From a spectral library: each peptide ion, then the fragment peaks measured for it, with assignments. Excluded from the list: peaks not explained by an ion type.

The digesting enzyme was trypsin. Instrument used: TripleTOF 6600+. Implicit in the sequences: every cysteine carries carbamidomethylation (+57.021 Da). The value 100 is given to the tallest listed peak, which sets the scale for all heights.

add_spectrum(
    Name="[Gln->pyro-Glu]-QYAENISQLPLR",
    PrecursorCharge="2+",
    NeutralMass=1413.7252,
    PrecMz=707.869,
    mzs=[315.132, 346.139, 385.259, 475.185, 498.344, 562.310, 589.236, 626.401, 674.321, 702.313, 713.434, 940.560],
    intensities=[9, 23, 36, 9, 23, 14, 19, 29, 14, 59, 100, 18],
    ann=["AEN internal", "b3", "y3", "b4", "y4", "y10-NH3++", "b5", "y5", "a6", "b6", "y6", "y8"]
)
Confidence: 0.99